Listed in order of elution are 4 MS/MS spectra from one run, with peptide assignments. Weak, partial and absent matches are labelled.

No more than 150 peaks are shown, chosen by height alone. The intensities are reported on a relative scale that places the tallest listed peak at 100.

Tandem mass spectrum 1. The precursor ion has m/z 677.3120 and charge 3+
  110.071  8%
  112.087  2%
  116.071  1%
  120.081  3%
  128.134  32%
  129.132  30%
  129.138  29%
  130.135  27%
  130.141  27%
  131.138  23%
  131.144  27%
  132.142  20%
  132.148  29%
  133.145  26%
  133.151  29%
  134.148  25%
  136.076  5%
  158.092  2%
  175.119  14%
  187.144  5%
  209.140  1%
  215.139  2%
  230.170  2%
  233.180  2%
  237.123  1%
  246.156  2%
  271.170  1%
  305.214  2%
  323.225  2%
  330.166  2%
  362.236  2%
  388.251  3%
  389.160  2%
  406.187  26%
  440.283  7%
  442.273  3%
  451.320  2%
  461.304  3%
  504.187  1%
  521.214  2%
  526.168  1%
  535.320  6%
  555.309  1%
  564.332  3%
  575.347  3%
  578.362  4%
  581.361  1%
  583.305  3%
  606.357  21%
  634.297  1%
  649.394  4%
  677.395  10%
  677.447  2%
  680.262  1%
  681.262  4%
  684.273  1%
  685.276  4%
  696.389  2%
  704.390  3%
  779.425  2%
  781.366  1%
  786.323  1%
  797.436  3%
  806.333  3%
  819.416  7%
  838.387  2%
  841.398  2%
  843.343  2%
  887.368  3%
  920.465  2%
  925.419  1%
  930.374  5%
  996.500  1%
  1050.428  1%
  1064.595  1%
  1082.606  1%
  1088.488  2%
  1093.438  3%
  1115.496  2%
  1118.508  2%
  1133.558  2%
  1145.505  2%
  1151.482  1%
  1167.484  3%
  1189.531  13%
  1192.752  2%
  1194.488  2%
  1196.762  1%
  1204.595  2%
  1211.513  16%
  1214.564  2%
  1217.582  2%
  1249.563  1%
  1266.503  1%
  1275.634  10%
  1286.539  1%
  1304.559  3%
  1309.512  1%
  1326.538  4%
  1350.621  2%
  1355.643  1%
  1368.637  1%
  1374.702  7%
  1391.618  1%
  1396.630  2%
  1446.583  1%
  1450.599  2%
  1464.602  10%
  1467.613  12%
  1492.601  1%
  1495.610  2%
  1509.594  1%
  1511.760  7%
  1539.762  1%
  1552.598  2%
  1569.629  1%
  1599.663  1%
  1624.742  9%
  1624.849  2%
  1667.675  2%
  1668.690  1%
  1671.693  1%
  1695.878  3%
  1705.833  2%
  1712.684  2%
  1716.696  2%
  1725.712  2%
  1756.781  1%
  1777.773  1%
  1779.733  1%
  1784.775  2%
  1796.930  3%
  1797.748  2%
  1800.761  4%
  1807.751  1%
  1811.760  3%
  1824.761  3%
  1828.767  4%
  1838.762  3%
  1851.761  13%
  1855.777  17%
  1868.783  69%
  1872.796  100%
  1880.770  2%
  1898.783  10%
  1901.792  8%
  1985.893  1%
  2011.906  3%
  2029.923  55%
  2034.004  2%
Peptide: [TMTpro]-GVNEDTYSGFLDC[Carbamidomethyl]AR, carrying a sodium ion in place of a proton (+21.982 Da) at an undetermined site, probability 0.90
Neutral mass: 2028.914 Da
Peak annotations: R-NH3 immonium (112.087) | F immonium (120.081) | reporter ion (128.134) | reporter ion (129.132) | reporter ion (129.138) | reporter ion (130.135) | reporter ion (130.141) | reporter ion (131.138) | reporter ion (131.144) | reporter ion (132.142) | reporter ion (132.148) | reporter ion (133.145) | reporter ion (133.151) | reporter ion (134.148) | Y immonium (136.076) | y1-NH3 (158.092) | y1 (175.119) | y2 (246.156) | whole tag (305.214) | b1 (362.236) | y3-NH3 (389.160) | y3 (406.187) | b2 (461.304) | y4-NH3 (504.187) | y4 (521.214) | b3 (575.347) | y5 (634.297) | b4 (704.390) | y6 (781.366) | y7 (838.387) | b5 (841.398) | y8 (925.419) | y9 (1088.488) | y10 (1189.531) | b9 (1249.563) | y11-NH3 (1309.512) | y11 (1326.538) | a10 (1368.637) | b10 (1396.630) | y13-NH3 (1552.598) | y13 (1569.629) | b12 (1624.742) | a13 (1756.781) | b13 (1784.775) | precursor (2029.923)

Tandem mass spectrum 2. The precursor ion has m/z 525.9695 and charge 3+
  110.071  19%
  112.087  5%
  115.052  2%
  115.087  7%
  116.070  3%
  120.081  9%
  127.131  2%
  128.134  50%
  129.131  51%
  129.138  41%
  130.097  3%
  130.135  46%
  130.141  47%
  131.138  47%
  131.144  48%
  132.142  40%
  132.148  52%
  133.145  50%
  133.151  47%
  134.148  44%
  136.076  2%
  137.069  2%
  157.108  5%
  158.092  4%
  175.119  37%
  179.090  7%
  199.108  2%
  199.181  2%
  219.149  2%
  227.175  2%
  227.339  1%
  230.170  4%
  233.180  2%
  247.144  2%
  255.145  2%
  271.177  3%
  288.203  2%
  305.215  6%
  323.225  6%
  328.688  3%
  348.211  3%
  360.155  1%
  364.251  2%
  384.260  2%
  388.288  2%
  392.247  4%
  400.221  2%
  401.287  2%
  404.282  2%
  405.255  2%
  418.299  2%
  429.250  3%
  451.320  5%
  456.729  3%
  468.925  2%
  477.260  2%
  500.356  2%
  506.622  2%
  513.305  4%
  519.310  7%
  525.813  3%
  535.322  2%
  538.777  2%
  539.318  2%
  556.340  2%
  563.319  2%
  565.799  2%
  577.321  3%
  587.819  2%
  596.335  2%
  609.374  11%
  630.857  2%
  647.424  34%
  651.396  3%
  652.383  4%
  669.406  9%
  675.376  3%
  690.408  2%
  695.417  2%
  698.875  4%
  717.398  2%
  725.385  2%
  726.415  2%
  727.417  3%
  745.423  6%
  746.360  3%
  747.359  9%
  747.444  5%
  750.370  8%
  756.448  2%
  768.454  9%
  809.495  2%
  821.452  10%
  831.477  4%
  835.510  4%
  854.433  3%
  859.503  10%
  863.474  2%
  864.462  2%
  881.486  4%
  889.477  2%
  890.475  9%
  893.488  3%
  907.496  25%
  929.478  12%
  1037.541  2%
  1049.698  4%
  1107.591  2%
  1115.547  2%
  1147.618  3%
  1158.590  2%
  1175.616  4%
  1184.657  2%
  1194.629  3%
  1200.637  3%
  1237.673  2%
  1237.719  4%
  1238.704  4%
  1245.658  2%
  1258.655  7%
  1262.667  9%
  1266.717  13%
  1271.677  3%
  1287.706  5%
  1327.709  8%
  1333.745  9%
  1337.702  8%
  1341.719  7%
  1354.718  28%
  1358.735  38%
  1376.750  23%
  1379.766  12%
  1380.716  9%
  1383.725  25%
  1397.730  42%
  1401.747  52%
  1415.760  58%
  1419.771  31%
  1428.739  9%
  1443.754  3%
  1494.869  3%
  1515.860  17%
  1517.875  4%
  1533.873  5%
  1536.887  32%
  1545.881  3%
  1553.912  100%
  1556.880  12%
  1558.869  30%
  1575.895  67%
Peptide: [TMTpro]-SFRPDFVLIR with a sodium ion in place of a proton (+21.982 Da) (unlocalised), probability 0.40
Neutral mass: 1574.887 Da
Peak annotations: R-NH3 immonium (112.087) | F immonium (120.081) | reporter ion (127.131) | reporter ion (128.134) | reporter ion (129.131) | reporter ion (129.138) | reporter ion (130.135) | reporter ion (130.141) | reporter ion (131.138) | reporter ion (131.144) | reporter ion (132.142) | reporter ion (132.148) | reporter ion (133.145) | reporter ion (133.151) | reporter ion (134.148) | y1-H2O (157.108) | y1-NH3 (158.092) | y1 (175.119) | y2-NH3 (271.177) | y2 (288.203) | whole tag (305.215) | b3^2+ (348.211) | a1 (364.251) | y3-NH3 (384.260) | b1 (392.247) | y3 (401.287) | b5-NH3^2+ (456.729) | y4 (500.356) | b6^2+ (538.777) | b2 (539.318) | y5 (647.424) | b3 (695.417) | y7-H2O (863.474) | y7-NH3 (864.462) | y7 (881.486) | b5 (929.478) | a7 (1147.618) | b7-NH3 (1158.590) | b7 (1175.616) | y9 (1184.657) | b8-NH3 (1271.677) | precursor (1575.895)

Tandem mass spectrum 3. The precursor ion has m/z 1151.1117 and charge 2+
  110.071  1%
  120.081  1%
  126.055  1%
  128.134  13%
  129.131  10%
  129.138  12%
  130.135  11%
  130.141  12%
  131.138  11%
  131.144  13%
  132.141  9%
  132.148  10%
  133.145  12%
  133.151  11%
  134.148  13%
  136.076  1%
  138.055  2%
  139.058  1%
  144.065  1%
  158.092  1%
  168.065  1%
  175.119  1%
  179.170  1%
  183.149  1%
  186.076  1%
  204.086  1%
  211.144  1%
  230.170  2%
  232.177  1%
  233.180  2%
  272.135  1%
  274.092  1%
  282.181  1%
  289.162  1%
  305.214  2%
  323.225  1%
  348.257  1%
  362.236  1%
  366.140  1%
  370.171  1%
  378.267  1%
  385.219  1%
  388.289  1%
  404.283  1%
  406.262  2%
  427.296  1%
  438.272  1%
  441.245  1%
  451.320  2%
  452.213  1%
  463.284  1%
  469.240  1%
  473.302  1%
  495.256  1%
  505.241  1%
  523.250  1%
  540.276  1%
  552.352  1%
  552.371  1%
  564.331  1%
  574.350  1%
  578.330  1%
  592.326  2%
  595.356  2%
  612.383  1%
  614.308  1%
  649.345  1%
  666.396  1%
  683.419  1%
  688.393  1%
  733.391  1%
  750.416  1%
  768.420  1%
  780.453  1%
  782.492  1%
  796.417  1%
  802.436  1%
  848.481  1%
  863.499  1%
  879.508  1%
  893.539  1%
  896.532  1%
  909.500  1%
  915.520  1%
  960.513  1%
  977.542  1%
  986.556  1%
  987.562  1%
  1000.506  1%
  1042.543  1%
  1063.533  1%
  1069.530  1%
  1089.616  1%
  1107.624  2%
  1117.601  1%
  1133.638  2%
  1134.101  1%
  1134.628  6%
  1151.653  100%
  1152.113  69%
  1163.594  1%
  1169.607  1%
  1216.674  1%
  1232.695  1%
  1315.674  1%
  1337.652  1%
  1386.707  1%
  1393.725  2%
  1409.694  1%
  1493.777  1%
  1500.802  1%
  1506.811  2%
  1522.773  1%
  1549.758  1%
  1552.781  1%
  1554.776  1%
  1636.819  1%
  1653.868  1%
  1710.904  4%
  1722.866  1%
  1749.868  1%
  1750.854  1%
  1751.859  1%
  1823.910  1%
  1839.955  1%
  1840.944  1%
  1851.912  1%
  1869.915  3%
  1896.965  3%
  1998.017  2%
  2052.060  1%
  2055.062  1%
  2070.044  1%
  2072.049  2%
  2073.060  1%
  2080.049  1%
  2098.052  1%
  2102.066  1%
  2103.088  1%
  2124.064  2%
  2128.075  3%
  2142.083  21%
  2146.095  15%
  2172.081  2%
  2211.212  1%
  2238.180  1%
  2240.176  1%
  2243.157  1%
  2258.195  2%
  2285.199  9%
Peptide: no reliable match
Neutral mass: 2300.209 Da

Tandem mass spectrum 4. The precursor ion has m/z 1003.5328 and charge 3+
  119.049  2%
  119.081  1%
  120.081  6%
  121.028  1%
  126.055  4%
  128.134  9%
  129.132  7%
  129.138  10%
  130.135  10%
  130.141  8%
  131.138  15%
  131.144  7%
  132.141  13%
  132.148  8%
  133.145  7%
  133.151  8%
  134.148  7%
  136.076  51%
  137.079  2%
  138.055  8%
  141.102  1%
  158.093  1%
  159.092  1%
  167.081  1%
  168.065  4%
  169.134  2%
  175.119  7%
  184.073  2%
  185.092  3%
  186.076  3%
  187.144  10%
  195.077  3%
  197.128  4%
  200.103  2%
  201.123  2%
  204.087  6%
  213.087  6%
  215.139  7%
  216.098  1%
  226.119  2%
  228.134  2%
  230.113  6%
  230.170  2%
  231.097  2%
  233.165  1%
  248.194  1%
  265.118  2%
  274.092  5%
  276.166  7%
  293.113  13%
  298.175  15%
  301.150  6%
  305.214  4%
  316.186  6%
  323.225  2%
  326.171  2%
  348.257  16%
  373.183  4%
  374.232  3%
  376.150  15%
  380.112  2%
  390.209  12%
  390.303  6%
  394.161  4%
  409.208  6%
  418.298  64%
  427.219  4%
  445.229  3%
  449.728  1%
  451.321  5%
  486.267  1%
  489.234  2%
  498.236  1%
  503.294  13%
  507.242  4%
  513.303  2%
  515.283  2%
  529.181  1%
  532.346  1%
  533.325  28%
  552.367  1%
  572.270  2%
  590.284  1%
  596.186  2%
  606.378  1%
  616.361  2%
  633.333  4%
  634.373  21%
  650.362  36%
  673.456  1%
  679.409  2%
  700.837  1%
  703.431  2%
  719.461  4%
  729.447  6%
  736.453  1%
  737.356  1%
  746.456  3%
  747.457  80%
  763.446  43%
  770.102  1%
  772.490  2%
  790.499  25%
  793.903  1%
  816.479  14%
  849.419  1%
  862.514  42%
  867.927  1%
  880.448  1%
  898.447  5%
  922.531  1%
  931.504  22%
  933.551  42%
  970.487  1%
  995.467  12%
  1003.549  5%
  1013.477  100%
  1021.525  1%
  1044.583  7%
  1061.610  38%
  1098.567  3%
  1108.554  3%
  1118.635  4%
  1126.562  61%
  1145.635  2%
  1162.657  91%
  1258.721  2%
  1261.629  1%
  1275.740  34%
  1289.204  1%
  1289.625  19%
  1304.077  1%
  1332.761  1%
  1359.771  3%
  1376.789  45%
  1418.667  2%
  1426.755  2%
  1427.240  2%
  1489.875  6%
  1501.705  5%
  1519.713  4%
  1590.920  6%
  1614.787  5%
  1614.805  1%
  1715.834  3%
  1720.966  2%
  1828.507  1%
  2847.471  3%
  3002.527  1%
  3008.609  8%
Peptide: [TMTpro]-LDTLC[Trioxidation]DLYETLTITQAVIFLNTR, probability 0.60; else [TMTpro]-LDTLC[Trioxidation]DLYETLTITQAVIFINTR, probability 0.30
The sequence fits with Ile and with Leu.
Neutral mass: 3007.577 Da
Peak annotations, assuming the first: F immonium (120.081) | reporter ion (128.134) | reporter ion (129.132) | reporter ion (129.138) | reporter ion (130.135) | reporter ion (130.141) | reporter ion (131.138) | reporter ion (131.144) | reporter ion (132.141) | reporter ion (132.148) | reporter ion (133.145) | reporter ion (133.151) | reporter ion (134.148) | Y immonium (136.076) | Y immonium M+1 (137.079) | y1-NH3 (158.093) | y1 (175.119) | internal-TL-CO (187.144) | internal-TL-H2O (197.128) | internal-QA (200.103) | internal-ET-H2O (213.087) | internal-TL (215.139) | internal-NT (216.098) | internal-LN (228.134) | internal-TQ (230.113) | internal-ET (231.097) | internal-YE-CO (265.118) | y2 (276.166) | internal-YE (293.113) | internal-TLT-H2O (298.175) | internal-TQA (301.150) | whole tag (305.214) | internal-TLT (316.186) | y3-NH3 (373.183) | internal-YET-H2O (376.150) | internal-LC[Trioxidation]D (380.112) | y3 (390.209) | a1 (390.303) | internal-YET (394.161) | b1 (418.298) | internal-ETLT (445.229) | y4-NH3 (486.267) | y4 (503.294) | internal-LYET (507.242) | b2 (533.325) | a3 (606.378) | b3-H2O (616.361) | y5-NH3 (633.333) | b3 (634.373) | y5 (650.362) | a4 (719.461) | b4-H2O (729.447) | b4 (747.457) | y6 (763.446) | y7 (862.514) | b5-H2O (880.448) | b5 (898.447) | y8 (933.551) | b6-H2O (995.467) | b6 (1013.477) | y9-NH3 (1044.583) | y9 (1061.610) | a7 (1098.567) | b7-H2O (1108.554) | b7 (1126.562) | y10-NH3 (1145.635) | y10 (1162.657) | y11-NH3 (1258.721) | a8 (1261.629) | y11 (1275.740) | b8 (1289.625) | y12-NH3 (1359.771) | y12 (1376.789) | b9 (1418.667) | y13 (1489.875) | b10-H2O (1501.705) | b10 (1519.713) | y14 (1590.920) | b11-H2O (1614.787) | b12-H2O (1715.834)

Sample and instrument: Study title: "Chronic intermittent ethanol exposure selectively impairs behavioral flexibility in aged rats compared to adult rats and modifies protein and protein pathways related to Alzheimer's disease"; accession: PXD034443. This one is from Rattus norvegicus. Conditions of this sample: material: hippocampus; time: aged (70 weeks old at start); tmt mix: ethanol gavage and water gavage rats; fraction: 16. Enzyme: trypsin. The data come from Q Exactive HF.